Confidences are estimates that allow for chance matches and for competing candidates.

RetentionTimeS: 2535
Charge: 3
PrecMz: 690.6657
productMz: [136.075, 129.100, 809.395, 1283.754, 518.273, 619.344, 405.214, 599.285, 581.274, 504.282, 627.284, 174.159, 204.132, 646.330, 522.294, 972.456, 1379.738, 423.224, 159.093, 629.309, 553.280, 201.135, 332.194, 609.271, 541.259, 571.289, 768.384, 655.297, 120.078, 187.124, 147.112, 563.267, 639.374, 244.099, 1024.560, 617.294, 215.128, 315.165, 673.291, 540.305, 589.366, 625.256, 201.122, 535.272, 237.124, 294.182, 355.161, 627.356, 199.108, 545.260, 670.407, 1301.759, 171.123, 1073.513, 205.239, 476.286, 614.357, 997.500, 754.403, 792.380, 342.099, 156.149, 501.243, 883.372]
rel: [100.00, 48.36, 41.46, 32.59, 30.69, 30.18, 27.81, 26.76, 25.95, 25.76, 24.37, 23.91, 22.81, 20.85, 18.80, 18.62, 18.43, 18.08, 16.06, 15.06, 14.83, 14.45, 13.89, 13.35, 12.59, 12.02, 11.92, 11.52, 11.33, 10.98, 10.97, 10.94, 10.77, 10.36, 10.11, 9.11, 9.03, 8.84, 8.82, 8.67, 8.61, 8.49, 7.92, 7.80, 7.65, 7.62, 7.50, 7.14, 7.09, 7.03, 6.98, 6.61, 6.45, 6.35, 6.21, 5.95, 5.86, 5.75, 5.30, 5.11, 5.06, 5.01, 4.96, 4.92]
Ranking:
* EPLTVVDQDTYYQWQGK	near certain
PTMs: none; Molecular formula: C94H136N22O31; Precursor mass error: +0.5 ppm; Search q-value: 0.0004; Residues whose order the peaks leave open: E1-V5, Q8-D9
Fragment assignments: imm. Y = 136.08, y1 = 147.11, imm. W = 159.09, a2 = 199.11, int. TV = 201.12, y2 = 204.13, y3-NH3 = 315.17, y3 = 332.19, b4-H2O = 423.22, y4-NH3 = 501.24, y4 = 518.27, b5-H2O = 522.29, b5 = 540.31, y5-NH3 = 629.31, b6 = 639.37, y5 = 646.33, b7 = 754.40, y6-NH3 = 792.38, y6 = 809.40, y7 = 972.46, b9 = 997.50, y8 = 1073.51

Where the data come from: enzyme=trypsin.